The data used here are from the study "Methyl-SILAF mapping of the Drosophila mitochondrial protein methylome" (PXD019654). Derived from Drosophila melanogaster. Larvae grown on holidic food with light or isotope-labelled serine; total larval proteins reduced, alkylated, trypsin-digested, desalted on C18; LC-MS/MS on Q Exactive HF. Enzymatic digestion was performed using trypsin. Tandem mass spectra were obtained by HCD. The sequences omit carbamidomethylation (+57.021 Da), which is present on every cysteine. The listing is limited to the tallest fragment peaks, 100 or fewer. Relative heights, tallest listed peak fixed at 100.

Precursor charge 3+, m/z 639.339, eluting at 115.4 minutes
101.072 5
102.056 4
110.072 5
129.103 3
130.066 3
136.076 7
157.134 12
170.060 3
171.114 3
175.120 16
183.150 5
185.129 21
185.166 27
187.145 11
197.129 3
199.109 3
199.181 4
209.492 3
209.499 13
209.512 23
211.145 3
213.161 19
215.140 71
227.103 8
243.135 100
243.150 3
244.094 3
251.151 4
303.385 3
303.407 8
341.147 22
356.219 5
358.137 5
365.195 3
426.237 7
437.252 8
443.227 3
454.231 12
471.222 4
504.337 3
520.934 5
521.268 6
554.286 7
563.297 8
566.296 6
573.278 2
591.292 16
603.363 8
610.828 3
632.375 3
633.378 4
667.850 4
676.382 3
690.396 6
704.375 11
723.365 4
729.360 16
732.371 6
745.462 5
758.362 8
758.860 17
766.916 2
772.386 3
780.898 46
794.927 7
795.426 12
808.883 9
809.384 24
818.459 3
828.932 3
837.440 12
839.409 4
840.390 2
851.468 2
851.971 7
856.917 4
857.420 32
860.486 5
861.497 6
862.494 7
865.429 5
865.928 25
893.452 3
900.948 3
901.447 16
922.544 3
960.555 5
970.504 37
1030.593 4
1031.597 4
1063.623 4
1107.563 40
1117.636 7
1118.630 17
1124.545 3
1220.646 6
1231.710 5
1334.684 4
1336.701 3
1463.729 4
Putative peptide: IELPENLHIQYEYVR
Conf.: very high
PTMs: none | Formula: C88H134N22O26 | Calculated mass: 1914.9840 Da | Matched intensity: 56% | Bonds covered: 12 of 14 | Source protein: Large ribosomal subunit protein mL50 (mRpL50, Q9V3E3) | Protein positions: 134-148 | Organism: Drosophila melanogaster | Observed mass: 1914.995 Da | Residues whose order the peaks leave open: I1-E2, Y13-V14
Interpreted peaks:
Q immonium 101.072
E immonium 102.056
H immonium 110.072
Y immonium 136.076
y_1 175.120
internal LP-CO 183.150
internal PE-CO 199.109
internal LP 211.145
a_2 215.140
internal PE 227.103
b_2 243.135
internal EN 244.094
internal LH 251.151
internal PEN 341.147
b_3 356.219
internal NLH 365.195
y_3 437.252
internal LPEN 454.231
y_12³⁺ 520.934
y_12³⁺ iso1 521.268
y_8²⁺ 554.286
y_4 566.296
internal PENLH 591.292
y_9²⁺ 610.828
y_10²⁺ 667.850
internal PENLHI 704.375
y_11-H2O²⁺ 723.365
y_5 729.360
y_11²⁺ 732.371
y_12-NH3²⁺ 772.386
y_12²⁺ 780.898
y_13-NH3²⁺ 828.932
y_13²⁺ 837.440
y_6-H2O 839.409
y_6-NH3 840.390
y_6 857.420
y_14-NH3²⁺ 893.452
y_7 970.504
y_8 1107.563
y_9 1220.646
y_10 1334.684
y_11 1463.729